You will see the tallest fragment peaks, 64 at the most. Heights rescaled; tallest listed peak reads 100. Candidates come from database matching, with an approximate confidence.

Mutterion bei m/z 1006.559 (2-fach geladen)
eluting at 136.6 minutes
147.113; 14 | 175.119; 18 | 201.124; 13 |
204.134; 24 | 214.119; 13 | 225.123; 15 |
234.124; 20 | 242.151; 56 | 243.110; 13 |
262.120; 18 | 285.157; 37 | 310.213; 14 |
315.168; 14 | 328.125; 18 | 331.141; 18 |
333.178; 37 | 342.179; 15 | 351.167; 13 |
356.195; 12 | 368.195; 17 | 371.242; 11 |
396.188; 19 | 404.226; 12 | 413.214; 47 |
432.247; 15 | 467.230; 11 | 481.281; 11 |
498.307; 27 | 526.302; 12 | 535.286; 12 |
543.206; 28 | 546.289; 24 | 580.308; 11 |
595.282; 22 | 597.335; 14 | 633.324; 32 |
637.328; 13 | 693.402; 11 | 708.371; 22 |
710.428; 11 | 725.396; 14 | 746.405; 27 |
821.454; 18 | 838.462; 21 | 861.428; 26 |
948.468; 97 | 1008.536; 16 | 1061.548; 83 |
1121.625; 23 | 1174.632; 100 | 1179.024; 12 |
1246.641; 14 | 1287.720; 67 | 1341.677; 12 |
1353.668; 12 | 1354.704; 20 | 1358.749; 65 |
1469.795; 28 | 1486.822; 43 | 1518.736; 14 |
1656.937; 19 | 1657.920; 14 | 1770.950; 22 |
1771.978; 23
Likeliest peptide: LQNGLQALLISDLSNVEGK (confident, 99%)
Modifications: none | Chemical formula: C87H150N24O30 | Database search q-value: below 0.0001 | From protein: Nardilysin (Nrdc, Q8BHG1) | Location: 115-133 | Taxon: Mus musculus | Neutral mass: 2011.103 Da | Residues the ladder does not order: L1-Q2
Matched peaks: 147.11: y1 | 201.12: internal IS | 204.13: y2 | 214.12: internal NV | 225.12: b2-NH3 | 242.15: b2 | 243.11: internal QN | 285.16: internal NGL | 315.17: y3-H2O | 333.18: y3 | 356.20: b3 | 396.19: b4-NH3 | 413.21: b4 | 432.25: y4 | 498.31: a5 | 526.30: b5 | 546.29: y5 | 633.32: y6 | 637.33: b6-NH3 | 708.37: b7-NH3 | 725.40: b7 | 746.41: y7 | 821.45: b8-NH3 | 861.43: y8 | 948.47: y9 | 1061.55: y10 | 1174.63: y11 | 1287.72: y12 | 1358.75: y13 | 1469.80: y14-NH3 | 1486.82: y14 | 1656.94: y16 | 1770.95: y17

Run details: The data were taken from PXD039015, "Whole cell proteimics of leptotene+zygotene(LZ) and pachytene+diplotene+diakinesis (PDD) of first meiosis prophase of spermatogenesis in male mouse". Sample source (organism): Mus musculus. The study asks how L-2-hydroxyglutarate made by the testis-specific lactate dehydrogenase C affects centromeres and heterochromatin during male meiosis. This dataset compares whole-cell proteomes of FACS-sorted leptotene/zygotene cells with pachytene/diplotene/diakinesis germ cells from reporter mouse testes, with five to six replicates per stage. Cleavage enzyme: trypsin. Fragmentation: HCD; instrument: Q Exactive Plus.